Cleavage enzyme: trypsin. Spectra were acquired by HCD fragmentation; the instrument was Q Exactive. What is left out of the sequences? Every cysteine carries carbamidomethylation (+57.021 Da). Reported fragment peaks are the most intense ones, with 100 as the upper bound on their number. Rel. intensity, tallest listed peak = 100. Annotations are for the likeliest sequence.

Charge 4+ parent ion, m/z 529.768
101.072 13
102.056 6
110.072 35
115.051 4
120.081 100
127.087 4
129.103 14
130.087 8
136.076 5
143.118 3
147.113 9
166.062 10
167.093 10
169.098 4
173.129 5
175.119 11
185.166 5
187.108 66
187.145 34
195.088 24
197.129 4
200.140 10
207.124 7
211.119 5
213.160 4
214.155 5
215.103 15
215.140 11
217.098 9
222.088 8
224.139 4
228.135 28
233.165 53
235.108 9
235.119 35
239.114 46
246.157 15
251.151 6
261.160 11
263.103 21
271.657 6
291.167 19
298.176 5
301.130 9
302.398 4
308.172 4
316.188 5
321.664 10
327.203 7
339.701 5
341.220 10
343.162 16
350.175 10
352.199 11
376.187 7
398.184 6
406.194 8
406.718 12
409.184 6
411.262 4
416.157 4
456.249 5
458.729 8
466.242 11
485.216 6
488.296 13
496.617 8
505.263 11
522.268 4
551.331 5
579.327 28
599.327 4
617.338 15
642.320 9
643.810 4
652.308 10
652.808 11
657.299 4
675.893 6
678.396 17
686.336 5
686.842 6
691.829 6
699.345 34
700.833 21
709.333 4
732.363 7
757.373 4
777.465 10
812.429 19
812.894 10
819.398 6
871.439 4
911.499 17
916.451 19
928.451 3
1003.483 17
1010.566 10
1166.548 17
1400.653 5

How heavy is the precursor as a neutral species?
Take the m/z, subtract 1.00728, multiply what remains by 4, and you get 2115.043 Da.

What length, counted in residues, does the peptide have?
Its length is 17 residues.

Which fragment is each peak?
y1 (175.119) | y2 (246.157) | y3 (488.296) | y4 (617.338) | y5 (732.363) | y6 (819.398) | y7 (916.451) | y7++ (458.729) | y8 (1003.483) | y9 (1166.548) | y10++ (652.308) | y11 (1400.653) | y11++ (700.833) | y12++ (757.373) | y15++ (928.451) | b2 (261.160) | b3 (376.187) | y4-H2O (599.327) | y11-H2O++ (691.829) | y13-NH3++ (812.894) | a2 (233.165) | internal-VQL (341.220) | internal-DVQ (343.162) | internal-PHY (398.184) | internal-DVQL (456.249) | internal-PHYS (485.216) | imm. Q (101.072) | imm. E (102.056) | imm. H (110.072) | imm. F (120.081) | imm. Y (136.076) | y10++ M+1 (652.808)

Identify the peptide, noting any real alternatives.
IFDVQLPHYSPSDEK[GG]AR
Posterior probability: 99%

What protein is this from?
Prostacyclin synthase (PTGIS, Q16647), residues 107 to 123.

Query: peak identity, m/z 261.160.
For m/z 261.160, the assignment is b2: the first 2 residues (IF), charge 1+.

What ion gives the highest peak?
m/z 120.081 is due to imm. F, that is, the immonium ion of phenylalanine.